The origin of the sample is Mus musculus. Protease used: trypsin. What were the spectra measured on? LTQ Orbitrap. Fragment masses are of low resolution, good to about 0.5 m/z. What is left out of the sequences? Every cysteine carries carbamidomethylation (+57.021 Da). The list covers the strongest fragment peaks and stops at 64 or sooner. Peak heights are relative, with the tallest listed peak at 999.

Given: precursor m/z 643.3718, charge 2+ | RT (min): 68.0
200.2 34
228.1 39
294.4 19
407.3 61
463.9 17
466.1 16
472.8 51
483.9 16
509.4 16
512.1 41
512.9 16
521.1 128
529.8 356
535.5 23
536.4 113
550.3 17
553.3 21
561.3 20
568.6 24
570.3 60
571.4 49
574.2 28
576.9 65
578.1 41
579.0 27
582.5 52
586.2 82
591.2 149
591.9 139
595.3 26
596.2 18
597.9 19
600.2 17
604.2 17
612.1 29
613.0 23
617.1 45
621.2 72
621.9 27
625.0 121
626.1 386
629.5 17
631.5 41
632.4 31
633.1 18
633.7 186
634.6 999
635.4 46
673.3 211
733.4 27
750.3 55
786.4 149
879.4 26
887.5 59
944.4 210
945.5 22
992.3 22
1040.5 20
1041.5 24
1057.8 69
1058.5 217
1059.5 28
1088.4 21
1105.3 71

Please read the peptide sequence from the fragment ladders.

Taking the precursor at m/z 643.3718 with its charge of 2+, we get a neutral mass of 1284.729 Da.

Beginning at water plus a proton (19.018), read the y ions from the C-terminus:
y? 407.3: +388.3 = residues not identified by this step
y? 536.4: +129.1 = E
y? 673.3: +136.9 = H
y? 786.4: +113.1 = L/I
y? 887.5: +101.1 = T
y? 944.4: +56.9 = G
y? 1058.5: +114.1 = N
Step from the last y ion to MH+: 227.2 = a gap that could be A + R, or K/Q + V, or L/I + N

b series read N-terminus first; origin at a proton (1.007):
b2 228.1: +227.1 = a gap that could be A + R, or K/Q + V, or L/I + N
b? 750.3: +522.2 = residues not identified by this step
b? 879.4: +129.1 = E
b? 992.3: +112.9 = L/I
Subtracting water and the last b ion from MH+: 275.4 = a gap that could be C(+57.02) + D, or F + K/Q, or K/Q + M(+15.99)

Result: [227.1 Da]NGTLHEL[275.4 Da], incomplete where a mass is shown. Any L could be I.

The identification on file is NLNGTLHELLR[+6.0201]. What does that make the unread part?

- NL: calculated 227.127, observed 227.1
- LR[+6.0201]: calculated 275.205, observed 275.4
The peptide's calculated mass is 1284.725 Da.

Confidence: 0.99
Marked peaks:
228.1: b2+
407.3: y3+
472.8: y8++
521.1: y9-H2O++
529.8: y9++
536.4: y4+
586.2: y10++
595.3: b6-H2O+
634.6: parent-H2O++
673.3: y5+
733.4: b7-NH3+
750.3: b7+
786.4: y6+
879.4: b8+
887.5: y7+
944.4: y8+
945.5: y8+ iso1
992.3: b9+
1041.5: y9-NH3+
1058.5: y9+
1059.5: y9+ iso1
1088.4: b10-NH3+